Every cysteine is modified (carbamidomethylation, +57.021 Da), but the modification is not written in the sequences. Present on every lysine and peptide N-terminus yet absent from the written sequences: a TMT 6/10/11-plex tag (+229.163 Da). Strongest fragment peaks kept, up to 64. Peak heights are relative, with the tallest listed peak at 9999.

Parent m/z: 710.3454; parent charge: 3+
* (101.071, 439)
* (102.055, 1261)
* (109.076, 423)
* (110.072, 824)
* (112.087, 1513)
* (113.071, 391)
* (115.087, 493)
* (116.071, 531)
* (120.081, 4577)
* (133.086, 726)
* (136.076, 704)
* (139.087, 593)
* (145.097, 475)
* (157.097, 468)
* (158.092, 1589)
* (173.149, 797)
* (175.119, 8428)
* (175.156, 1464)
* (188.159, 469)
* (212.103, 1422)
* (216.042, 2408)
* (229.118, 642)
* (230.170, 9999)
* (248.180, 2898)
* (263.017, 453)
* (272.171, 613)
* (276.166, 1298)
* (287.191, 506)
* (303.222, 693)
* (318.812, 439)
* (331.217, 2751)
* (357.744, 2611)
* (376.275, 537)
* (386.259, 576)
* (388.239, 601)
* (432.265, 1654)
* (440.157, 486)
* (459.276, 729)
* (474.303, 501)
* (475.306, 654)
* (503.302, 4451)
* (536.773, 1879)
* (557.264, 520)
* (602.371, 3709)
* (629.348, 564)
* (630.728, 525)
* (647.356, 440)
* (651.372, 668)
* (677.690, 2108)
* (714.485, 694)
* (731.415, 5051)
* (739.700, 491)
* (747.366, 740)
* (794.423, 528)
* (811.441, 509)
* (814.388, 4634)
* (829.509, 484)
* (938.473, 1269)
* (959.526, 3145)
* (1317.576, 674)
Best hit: TTAVEIDY(+79.97)DS(+79.97)LKR
Confidence: 90%
Formula: C81[13C]8H149N19[15N]2O34P2
Mass error: -5.5 ppm
Bonds covered: 8 of 12
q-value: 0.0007
Protein match: FYN-binding protein 1 (Fyb1, O35601)
Protein positions: 552-564
Fragment annotation:
  102.055 imm E
  112.087 imm R-NH3
  136.076 imm Y
  158.092 y1-NH3
  175.119 y1
  216.042 imm Y(ph)
  229.118 int. VE
  230.170 intact tag
  303.222 a1
  331.217 b1
  357.744 y4-H3PO4 2+
  432.265 b2
  475.306 a3
  503.302 b3
  536.773 y6-H3PO4 2+
  602.371 b4
  677.690 precursor-H3PO4 3+
  714.485 y4-H3PO4
  731.415 b5
  829.509 y5-H3PO4
  959.526 b7
  1317.576 b9

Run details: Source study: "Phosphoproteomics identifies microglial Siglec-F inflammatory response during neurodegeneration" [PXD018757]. Species of origin: Mus musculus. Sample conditions: method: TMT labelled, phosphopeptide enrichment, LC-MS/MS; extract: phosphotyrosine enrichment. Enzyme: trypsin. Precursors were fragmented using HCD.